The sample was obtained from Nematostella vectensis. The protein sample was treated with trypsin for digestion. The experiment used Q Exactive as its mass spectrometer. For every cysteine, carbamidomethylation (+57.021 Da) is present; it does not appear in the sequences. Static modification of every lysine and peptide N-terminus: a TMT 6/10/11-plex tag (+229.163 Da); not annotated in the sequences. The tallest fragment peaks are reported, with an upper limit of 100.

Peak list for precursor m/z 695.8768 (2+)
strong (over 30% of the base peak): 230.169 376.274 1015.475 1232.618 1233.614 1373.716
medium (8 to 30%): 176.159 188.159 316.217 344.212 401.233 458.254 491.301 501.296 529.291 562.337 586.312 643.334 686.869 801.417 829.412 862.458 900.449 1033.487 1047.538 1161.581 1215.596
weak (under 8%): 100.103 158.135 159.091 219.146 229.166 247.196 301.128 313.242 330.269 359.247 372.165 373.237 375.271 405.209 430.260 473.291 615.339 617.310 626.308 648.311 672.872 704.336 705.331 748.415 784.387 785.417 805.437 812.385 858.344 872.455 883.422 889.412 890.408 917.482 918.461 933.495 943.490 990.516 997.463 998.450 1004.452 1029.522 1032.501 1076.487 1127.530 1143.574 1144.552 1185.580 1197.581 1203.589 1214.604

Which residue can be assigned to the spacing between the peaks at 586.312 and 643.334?
The spacing comes out at 57.022. That corresponds to glycine (G), residue mass 57.021.

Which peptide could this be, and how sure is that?
- NGGAGGWADK (99%)

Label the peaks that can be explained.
{"159.091": "Imm-W", "230.169": "tag ion", "301.128": "internal GGW", "316.217": "a1", "344.212": "b1", "359.247": "y1-NH3", "372.165": "internal AGGW", "373.237": "a2", "376.274": "y1", "401.233": "b2", "430.260": "a3", "458.254": "b3", "473.291": "y2-H2O", "491.301": "y2", "501.296": "a4", "529.291": "b4", "562.337": "y3", "586.312": "b5", "615.339": "a6", "626.308": "b6-NH3", "643.334": "b6", "686.869": "parent-H2O²⁺", "748.415": "y4", "801.417": "a7", "805.437": "y5", "812.385": "b7-NH3", "829.412": "b7", "862.458": "y6", "872.455": "a8", "883.422": "b8-NH3", "900.449": "b8", "933.495": "y7", "990.516": "y8", "997.463": "b9-H2O", "998.450": "b9-NH3", "1015.475": "b9", "1029.522": "y9-H2O", "1047.538": "y9"}